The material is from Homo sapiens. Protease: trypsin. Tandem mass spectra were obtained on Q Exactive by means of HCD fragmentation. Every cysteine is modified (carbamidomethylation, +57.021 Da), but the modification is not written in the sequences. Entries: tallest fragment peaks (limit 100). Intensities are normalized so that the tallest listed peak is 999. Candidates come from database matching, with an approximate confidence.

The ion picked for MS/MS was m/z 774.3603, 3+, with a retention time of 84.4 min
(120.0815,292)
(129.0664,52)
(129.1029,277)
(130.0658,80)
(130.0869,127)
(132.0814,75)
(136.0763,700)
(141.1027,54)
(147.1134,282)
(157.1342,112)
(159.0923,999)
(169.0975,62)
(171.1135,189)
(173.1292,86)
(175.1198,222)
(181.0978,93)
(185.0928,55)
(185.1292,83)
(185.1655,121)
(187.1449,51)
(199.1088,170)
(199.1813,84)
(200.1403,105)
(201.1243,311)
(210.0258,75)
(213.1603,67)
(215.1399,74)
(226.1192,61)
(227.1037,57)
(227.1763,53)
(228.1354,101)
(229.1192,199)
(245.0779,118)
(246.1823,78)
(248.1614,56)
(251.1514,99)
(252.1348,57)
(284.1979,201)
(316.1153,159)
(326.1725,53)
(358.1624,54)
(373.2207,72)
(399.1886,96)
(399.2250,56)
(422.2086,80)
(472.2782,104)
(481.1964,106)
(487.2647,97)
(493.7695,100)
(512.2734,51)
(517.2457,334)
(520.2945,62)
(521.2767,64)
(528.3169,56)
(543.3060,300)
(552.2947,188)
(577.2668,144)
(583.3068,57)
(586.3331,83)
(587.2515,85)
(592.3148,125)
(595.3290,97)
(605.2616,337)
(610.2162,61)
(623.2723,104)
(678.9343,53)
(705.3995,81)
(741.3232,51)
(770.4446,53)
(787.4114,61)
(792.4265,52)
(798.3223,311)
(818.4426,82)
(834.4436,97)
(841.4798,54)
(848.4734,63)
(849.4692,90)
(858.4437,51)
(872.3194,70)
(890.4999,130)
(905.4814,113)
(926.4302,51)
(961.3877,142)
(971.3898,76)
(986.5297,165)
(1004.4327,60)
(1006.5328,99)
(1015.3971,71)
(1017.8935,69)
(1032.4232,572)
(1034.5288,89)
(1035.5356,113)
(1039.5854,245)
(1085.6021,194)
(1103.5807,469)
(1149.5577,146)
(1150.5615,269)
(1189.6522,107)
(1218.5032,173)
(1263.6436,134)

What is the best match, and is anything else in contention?
HLCGDTNYAWPTAEIAVM[+15.9949]GAK
Reliability: confident, 99%

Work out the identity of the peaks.
147.1134 [y(1)+ +K]; 422.2086 [y(4)+ +M[+15.9949]GA]; 521.2767 [y(5)+ +V]; 592.3148 [y(6)+ +A]; 705.3995 [y(7)+ +I]; 834.4436 [y(8)+ +E]; 905.4814 [y(9)+ +A]; 1006.5328 [y(10)+ +T]; 1103.5807 [y(11)+ +P]; 552.2947 [y(11)++]; 251.1514 [b(2)+ +HL]; 798.3223 [b(7)+]; 961.3877 [b(8)+ +Y]; 481.1964 [b(8)++]; 1032.4232 [b(9)+ +A]; 1218.5032 [b(10)+ +W]; 129.1029 [y(1)-H2O+]; 130.0869 [y(1)-NH3+]; 200.1403 [y(2)-H2O+]; 201.1243 [y(2)-NH3+]; 528.3169 [y(6)-CH4SO+]; 770.4446 [y(8)-CH4SO+]; 841.4798 [y(9)-CH4SO+]; 1039.5854 [y(11)-CH4SO+]; 520.2945 [y(11)-CH4SO++]; 1015.3971 [b(9)-NH3+]; 1004.4327 [a(9)+]; 284.1979 [int IAV]; 399.1886 [int PTAE]; 512.2734 [int PTAEI]; 583.3068 [int PTAEIA]; 136.0763 [immonium Y]; 159.0923 [immonium W]

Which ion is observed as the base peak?
m/z 159.0923 = immonium W; the immonium ion of tryptophan.

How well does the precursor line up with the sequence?
Error in ppm: -1.1 (calculated m/z 774.3612).

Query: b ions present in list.
b2, b7, b8, b9 and b10.

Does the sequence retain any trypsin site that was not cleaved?
Missed cleavages: none.